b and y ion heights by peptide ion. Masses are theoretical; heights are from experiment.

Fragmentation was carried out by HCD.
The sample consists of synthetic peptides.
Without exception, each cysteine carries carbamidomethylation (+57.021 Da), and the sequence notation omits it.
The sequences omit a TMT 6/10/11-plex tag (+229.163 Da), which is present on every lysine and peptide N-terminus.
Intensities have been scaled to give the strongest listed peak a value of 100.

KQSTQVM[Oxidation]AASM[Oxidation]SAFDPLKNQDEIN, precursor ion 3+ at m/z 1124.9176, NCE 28
516.3161 | 7 (b5(2+))
565.8503 | 15 (b6(2+))
639.3680 | 19 (b7(2+))
650.3589 | 26 (y9(2+))
674.8866 | 26 (b8(2+))
710.4052 | 59 (b9(2+))
732.3159 | 7 (y6)
753.9211 | 26 (b10(2+))
827.4388 | 22 (b11(2+))
870.9549 | 26 (b12(2+))
906.4734 | 41 (b13(2+))
980.0076 | 33 (b14(2+))
1031.6250 | 4 (b5)
1037.5211 | 100 (b15(2+))
1089.5737 | 15 (y7)
1130.6934 | 7 (b6)
1142.5895 | 7 (b17(2+))
1277.7288 | 4 (b7)
1299.7106 | 59 (y9)
1321.2185 | 11 (b18(2+))
1348.7659 | 4 (b8)
1414.7375 | 19 (y10)
1419.8030 | 7 (b9)
1561.8059 | 7 (y11)

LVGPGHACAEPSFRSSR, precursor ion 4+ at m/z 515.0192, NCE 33
175.1190 | 4 (y1)
326.6799 | 1 (y5(2+))
343.2543 | 6 (b1)
349.1830 | 3 (y3)
395.7423 | 39 (b6(2+))
418.7223 | 61 (y7(2+))
431.2608 | 13 (b7(2+))
442.3227 | 6 (b2)
468.8861 | 22 (y12(3+))
483.2436 | 4 (y8(2+))
487.8932 | 1 (y13(3+))
499.3441 | 19 (b3)
511.2762 | 18 (b8(2+))
518.7621 | 17 (y9(2+))
520.2441 | 6 (y14(3+))
539.2513 | 5 (y15(3+))
546.7947 | 9 (b9(2+))
570.2979 | 2 (b14(3+))
572.2741 | 3 (y16(3+))
598.7775 | 62 (y10(2+))
611.3160 | 24 (b10(2+))
628.3192 | 1 (b16(3+))
634.2960 | 100 (y11(2+))
653.4184 | 44 (b5)
702.8255 | 5 (y12(2+))
731.3362 | 9 (y13(2+))
779.8626 | 1 (y14(2+))
790.4773 | 1 (b6)
808.3734 | 2 (y15(2+))

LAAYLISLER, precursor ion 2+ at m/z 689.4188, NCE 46
175.1190 | 100 (y1)
304.1616 | 10 (y2)
343.2543 | 45 (b1)
414.2914 | 56 (b2)
417.2456 | 7 (y3)
485.3285 | 89 (b3)
504.2776 | 10 (y4)
617.3617 | 6 (y5)
648.3918 | 98 (b4)
730.4457 | 5 (y6)
761.4759 | 46 (b5)
874.5599 | 6 (b6)
893.5091 | 4 (y7)
961.5920 | 2 (b7)
964.5462 | 6 (y8)
1035.5834 | 9 (y9)

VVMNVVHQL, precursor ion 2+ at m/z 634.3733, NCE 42
132.1019 | 4 (y1)
260.1605 | 4 (y2)
329.2386 | 26 (b1)
397.2194 | 10 (y3)
428.3070 | 30 (b2)
504.7967 | 1 (b7(2+))
559.3475 | 28 (b3)
673.3904 | 100 (b4)
772.4589 | 55 (b5)
871.5273 | 19 (b6)

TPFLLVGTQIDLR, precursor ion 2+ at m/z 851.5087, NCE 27
175.1190 | 8 (y1)
288.2030 | 100 (y2)
331.2179 | 75 (b1)
403.2299 | 2 (y3)
516.3140 | 1 (y4)
575.3391 | 4 (b3)
644.3726 | 1 (y5)
686.4034 | 7 (y12(2+))
688.4232 | 8 (b4)
745.4203 | 2 (y6)
801.5072 | 12 (b5)
802.4418 | 14 (y7)
900.5756 | 15 (b6)
901.5101 | 11 (y8)
957.5970 | 2 (b7)
1014.5942 | 8 (y9)
1058.6448 | 2 (b8)
1127.6783 | 3 (y10)
1186.7034 | 2 (b9)
1274.7467 | 1 (y11)
1299.7874 | 2 (b10)
1371.7994 | 45 (y12)
1414.8143 | 39 (b11)
1527.8984 | 2 (b12)

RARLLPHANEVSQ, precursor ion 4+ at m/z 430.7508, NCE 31
147.0764 | 21 (y1)
234.1084 | 11 (y2)
312.8817 | 2 (b6(3+))
358.5680 | 17 (b7(3+))
382.2470 | 11 (b8(3+))
420.2613 | 57 (b9(3+))
463.2755 | 100 (b10(3+))
468.8188 | 3 (b6(2+))
496.2983 | 10 (b11(3+))
525.3090 | 5 (b12(3+))
537.3483 | 12 (b7(2+))
572.8669 | 5 (b8(2+))
629.8883 | 6 (b9(2+))
694.4096 | 17 (b10(2+))
743.9438 | 2 (b11(2+))

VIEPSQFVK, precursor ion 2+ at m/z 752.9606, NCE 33
329.2386 | 81 (b1)
376.2757 | 59 (y1)
442.3227 | 49 (b2)
467.7816 | 3 (y6(2+))
475.3441 | 21 (y2)
571.3653 | 100 (b3)
622.4125 | 18 (y3)
668.4180 | 3 (b4)
750.4711 | 8 (y4)
755.4501 | 5 (b5)
837.5032 | 7 (y5)
883.5087 | 12 (b6)
934.5559 | 90 (y6)
1030.5770 | 11 (b7)
1063.5985 | 22 (y7)
1129.6455 | 13 (b8)
1176.6826 | 31 (y8)

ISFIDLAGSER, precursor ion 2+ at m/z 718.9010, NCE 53
175.1190 | 100 (y1)
304.1616 | 11 (y2)
343.2543 | 50 (b1)
391.1936 | 4 (y3)
430.2863 | 48 (b2)
448.2150 | 6 (y4)
519.2521 | 6 (y5)
577.3547 | 26 (b3)
632.3362 | 20 (y6)
690.4388 | 6 (b4)
747.3632 | 2 (y7)
805.4657 | 29 (b5)

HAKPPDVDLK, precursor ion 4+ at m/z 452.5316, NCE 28
245.1835 | 5 (y2(2+))
265.8462 | 3 (b3(3+))
298.1971 | 4 (b4(3+))
367.2291 | 5 (b1)
368.8904 | 36 (b6(3+))
376.2757 | 59 (y1)
398.2657 | 100 (b3(2+))
401.9132 | 5 (b7(3+))
438.2662 | 2 (b2)
440.2555 | 36 (b8(3+))
446.7921 | 4 (b4(2+))
458.2711 | 1 (y6(2+))
477.9502 | 1 (b9(3+))
489.3598 | 30 (y2)
506.7975 | 12 (y7(2+))
552.8319 | 51 (b6(2+))
602.3661 | 11 (b7(2+))
604.3867 | 24 (y3)
659.8796 | 37 (b8(2+))
703.4551 | 3 (y4)
818.4821 | 1 (y5)
915.5349 | 1 (y6)